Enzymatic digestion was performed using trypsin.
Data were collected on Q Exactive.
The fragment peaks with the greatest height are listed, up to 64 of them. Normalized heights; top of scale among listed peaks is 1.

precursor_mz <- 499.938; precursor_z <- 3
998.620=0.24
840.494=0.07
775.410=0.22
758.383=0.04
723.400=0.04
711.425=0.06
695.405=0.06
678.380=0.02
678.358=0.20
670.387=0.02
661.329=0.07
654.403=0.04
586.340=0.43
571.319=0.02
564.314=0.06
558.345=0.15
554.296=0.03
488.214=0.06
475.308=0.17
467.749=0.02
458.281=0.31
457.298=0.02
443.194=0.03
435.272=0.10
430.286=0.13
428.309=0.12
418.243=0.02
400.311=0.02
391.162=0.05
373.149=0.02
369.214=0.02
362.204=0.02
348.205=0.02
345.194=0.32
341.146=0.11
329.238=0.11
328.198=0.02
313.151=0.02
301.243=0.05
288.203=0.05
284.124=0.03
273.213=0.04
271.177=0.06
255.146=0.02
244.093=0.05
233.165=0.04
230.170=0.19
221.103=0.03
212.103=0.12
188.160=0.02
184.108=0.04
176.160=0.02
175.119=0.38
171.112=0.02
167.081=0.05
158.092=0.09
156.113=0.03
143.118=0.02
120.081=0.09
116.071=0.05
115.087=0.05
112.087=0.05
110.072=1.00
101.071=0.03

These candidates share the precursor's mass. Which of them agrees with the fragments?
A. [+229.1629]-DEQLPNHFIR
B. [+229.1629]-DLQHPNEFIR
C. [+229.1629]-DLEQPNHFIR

It's B: [+229.1629]-DLQHPNEFIR. Matched b and y ions: 4 for A, 12 for B and 5 for C.

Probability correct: 99%
Fragment ions:
  175.119 y1 +R
  288.203 y2 +I
  435.272 y3 +F
  564.314 y4 +E
  678.358 y5 +N
  775.410 y6 +P
  345.194 b1 +[+229.1629]-D
  458.281 b2 +L
  586.340 b3 +Q
  723.400 b4 +H
  362.204 b4^2+
  467.749 b6^2+ +PN
  158.092 y1-NH3
  271.177 y2-NH3
  418.243 y3-NH3
  661.329 y5-NH3
  758.383 y6-NH3
  430.286 a2
  558.345 a3
  695.405 a4
  184.108 internal PN-CO
  212.103 internal PN
  244.093 internal NE
  341.146 internal PNE
  373.149 internal NEF-H2O
  391.162 internal NEF
  488.214 internal PNEF
  101.071 Q immonium
  110.072 H immonium
  112.087 R-NH3 immonium
  120.081 F immonium
  230.170 whole tag